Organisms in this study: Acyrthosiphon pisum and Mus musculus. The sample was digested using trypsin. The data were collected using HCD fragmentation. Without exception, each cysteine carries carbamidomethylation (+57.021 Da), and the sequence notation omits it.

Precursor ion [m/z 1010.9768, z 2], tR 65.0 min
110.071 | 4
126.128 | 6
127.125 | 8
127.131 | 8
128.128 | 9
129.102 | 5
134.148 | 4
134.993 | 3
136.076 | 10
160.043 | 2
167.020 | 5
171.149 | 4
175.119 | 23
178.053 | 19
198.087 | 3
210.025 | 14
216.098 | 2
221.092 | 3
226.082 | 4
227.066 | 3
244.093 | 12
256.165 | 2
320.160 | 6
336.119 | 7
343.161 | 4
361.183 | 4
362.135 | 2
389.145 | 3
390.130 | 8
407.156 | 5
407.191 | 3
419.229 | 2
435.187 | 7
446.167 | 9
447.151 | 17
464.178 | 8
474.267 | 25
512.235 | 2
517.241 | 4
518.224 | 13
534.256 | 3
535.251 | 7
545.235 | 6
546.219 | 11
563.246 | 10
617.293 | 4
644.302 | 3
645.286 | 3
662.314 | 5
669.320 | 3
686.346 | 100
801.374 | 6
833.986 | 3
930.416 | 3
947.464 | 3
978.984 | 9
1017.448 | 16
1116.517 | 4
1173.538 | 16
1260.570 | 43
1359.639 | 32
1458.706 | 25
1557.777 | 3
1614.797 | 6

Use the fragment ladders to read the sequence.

Precursor at m/z 1010.9768 and 2+, hence neutral mass 2019.939 Da.

y series, C-terminal residue first, counted from water plus a proton (19.018):
y1 175.119: +156.101 = R
y? 361.183: +186.064 = maybe W, or A + D, or E + G; order not shown
y? 474.267: +113.084 = L/I
y? 686.346: +212.079 = maybe D + P; order not shown
y? 801.374: +115.028 = D
y? 930.416: +129.042 = E
y? 1017.448: +87.032 = S
y? 1116.517: +99.069 = V
y? 1173.538: +57.021 = G
y? 1260.570: +87.032 = S
y? 1359.639: +99.069 = V
y? 1458.706: +99.067 = V
y? 1557.777: +99.071 = V
y? 1614.797: +57.020 = G
Between the last y ion and the whole peptide (MH+): 406.15 = an unassigned stretch

b series from the N-terminal end, starting value H+ (1.007):
b2 244.093: +243.086 = maybe D + Q, or E + N, or G + W; order not shown
b3 407.156: +163.063 = Y
b4 464.178: +57.022 = G
b5 563.246: +99.068 = V
b6 662.314: +99.068 = V

These steps get as far as [243.086]YGVVVSGVSED[212.079]L[186.064]R, leaving the gaps open. I and L are not distinguished.

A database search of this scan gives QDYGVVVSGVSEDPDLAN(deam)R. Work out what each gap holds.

- QD: calculated 243.086, observed 243.086
- PD: calculated 212.080, observed 212.079
- AN(deam): calculated 186.064, observed 186.064
The peptide's calculated mass is 2019.939 Da.

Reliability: 0.98
Fragment matches: 136.076 [imm. Y]; 175.119 [y1]; 216.098 [a2]; 221.092 [internal-YG]; 226.082 [b2-18]; 227.066 [b2-17]; 244.093 [b2]; 256.165 [internal-GVV]; 320.160 [internal-YGV]; 336.119 [internal-DYG]; 361.183 [y3]; 389.145 [b3-18]; 390.130 [b3-17]; 407.156 [b3]; 419.229 [internal-YGVV]; 435.187 [internal-DYGV]; 446.167 [b4-18]; 447.151 [b4-17]; 464.178 [b4]; 474.267 [y4]; 512.235 [internal-PDLAN(deam)]; 535.251 [a5]; 545.235 [b5-18]; 546.219 [b5-17]; 563.246 [b5]; 644.302 [b6-18]; 645.286 [b6-17]; 662.314 [b6]; 669.320 [y6-17]; 686.346 [y6]; 801.374 [y7]; 930.416 [y8]; 1017.448 [y9]; 1116.517 [y10]; 1173.538 [y11]; 1260.570 [y12]; 1359.639 [y13]; 1458.706 [y14]; 1557.777 [y15]; 1614.797 [y16]